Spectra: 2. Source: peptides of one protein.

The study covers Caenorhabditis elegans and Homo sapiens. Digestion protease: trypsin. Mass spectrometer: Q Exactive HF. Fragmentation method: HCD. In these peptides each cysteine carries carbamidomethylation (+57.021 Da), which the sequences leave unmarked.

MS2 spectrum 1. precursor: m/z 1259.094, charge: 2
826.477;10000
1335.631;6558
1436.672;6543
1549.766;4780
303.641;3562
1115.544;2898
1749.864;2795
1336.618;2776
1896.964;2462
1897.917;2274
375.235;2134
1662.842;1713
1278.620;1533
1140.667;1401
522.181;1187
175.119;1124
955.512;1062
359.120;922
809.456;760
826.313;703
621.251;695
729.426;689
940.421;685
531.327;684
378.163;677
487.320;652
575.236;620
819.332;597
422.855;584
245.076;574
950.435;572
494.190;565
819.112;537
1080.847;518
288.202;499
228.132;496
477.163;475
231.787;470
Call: GGEDYVFSLLTGYCEPPTGVSLR
Estimated probability: 99%
Close rivals: none
Annotated peaks: 175.119 [y1], 245.076 [ED internal], 288.202 [y2], 359.120 [b4], 375.235 [y3], 378.163 [DYV internal], 494.190 [a5], 522.181 [b5], 531.327 [y5], 621.251 [b6], 729.426 [y7], 809.456 [y8-NH3], 826.477 [y8], 950.435 [b9-H2O], 955.512 [y9], 1115.544 [y10], 1278.620 [y11], 1335.631 [y12], 1436.672 [y13], 1549.766 [y14], 1662.842 [y15], 1749.864 [y16], 1896.964 [y17]

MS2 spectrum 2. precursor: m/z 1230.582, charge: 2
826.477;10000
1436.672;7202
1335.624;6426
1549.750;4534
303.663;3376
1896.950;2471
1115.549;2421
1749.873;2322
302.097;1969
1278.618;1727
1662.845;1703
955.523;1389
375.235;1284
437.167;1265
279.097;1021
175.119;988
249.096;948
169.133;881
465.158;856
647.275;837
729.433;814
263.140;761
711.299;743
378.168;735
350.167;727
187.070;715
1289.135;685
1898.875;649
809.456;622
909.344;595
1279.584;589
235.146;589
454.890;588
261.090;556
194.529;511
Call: GEDYVFSLLTGYCEPPTGVSLR
Estimated probability: 99%
Close rivals: none
Annotated peaks: 175.119 [y1], 187.070 [b2], 235.146 [YV-CO internal], 263.140 [YV internal], 279.097 [DY internal], 302.097 [b3], 375.235 [y3], 378.168 [DYV internal], 437.167 [a4], 465.158 [b4], 711.299 [b6], 729.433 [y7], 809.456 [y8-NH3], 826.477 [y8], 955.523 [y9], 1115.549 [y10], 1278.618 [y11], 1335.624 [y12], 1436.672 [y13], 1549.750 [y14], 1662.845 [y15], 1749.873 [y16], 1896.950 [y17]

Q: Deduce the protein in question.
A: Cytochrome c1, heme protein, mitochondrial (CYC1, P08574, Homo sapiens).

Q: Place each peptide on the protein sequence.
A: GGEDYVFSLLTGYCEPPTGVSLR (206-228), GEDYVFSLLTGYCEPPTGVSLR (207-228).

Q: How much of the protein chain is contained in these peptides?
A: 23 of 325 residues (7%).